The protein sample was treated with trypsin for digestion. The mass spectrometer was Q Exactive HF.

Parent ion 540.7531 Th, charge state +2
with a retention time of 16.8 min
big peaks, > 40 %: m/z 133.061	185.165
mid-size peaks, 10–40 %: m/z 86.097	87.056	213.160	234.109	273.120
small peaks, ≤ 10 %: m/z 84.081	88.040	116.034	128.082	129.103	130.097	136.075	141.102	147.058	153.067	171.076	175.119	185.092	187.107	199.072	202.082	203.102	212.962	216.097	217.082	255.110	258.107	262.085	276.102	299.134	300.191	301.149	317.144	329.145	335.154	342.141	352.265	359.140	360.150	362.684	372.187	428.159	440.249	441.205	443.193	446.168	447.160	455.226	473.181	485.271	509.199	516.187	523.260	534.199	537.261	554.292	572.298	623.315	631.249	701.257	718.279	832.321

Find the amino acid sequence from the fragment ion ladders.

A neutral mass of 1079.492 Da follows from the precursor at m/z 540.7531 with charge 2+.

y series (read from the C-terminus; start 19.018, water plus a proton):
y1 133.061: +114.043 = N
y2 234.109: +101.048 = T
y3 335.154: +101.045 = T
y4 509.199: +174.045 = C(+71.04)
Subtracting the last y ion from MH+: 571.30 = residues not identified by this step

The b ions, taken from the N-terminus, build up from a proton (1.007):
b2 213.160: +212.153 = maybe L/I + V; order not shown
b3 300.191: +87.031 = S
b5 485.271: +185.080 = maybe A + N, or G + Q; order not shown
b6 572.298: +87.027 = S

What the steps support is (212.153 Da)S(185.080 Da)SC[Propionamide]TTN; they leave the rest open.

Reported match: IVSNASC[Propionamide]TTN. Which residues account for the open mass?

The gap of 212.153 is IV, calculated 212.152.
The gap of 185.080 is NA, calculated 185.080.
The peptide's calculated mass is 1079.492 Da.

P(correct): 99%
Fragment annotation:
| m/z | ion |
|---|---|
| 86.097 | L/I immonium |
| 87.056 | N immonium |
| 116.034 | y1-NH3 |
| 133.061 | y1 |
| 185.092 | internal TT-H2O |
| 185.165 | a2 |
| 187.107 | internal VS |
| 202.082 | internal SN |
| 203.102 | internal TT |
| 213.160 | b2 |
| 216.097 | y2-H2O |
| 217.082 | y2-NH3 |
| 234.109 | y2 |
| 255.110 | internal SNA-H2O |
| 262.085 | internal SC[Propionamide] |
| 273.120 | internal SNA |
| 276.102 | internal C[Propionamide]T |
| 300.191 | b3 |
| 301.149 | internal VSN |
| 317.144 | y3-H2O |
| 335.154 | y3 |
| 360.150 | internal SNAS |
| 372.187 | internal VSNA |
| 485.271 | b5 |
| 509.199 | y4 |
| 554.292 | b6-H2O |
| 572.298 | b6 |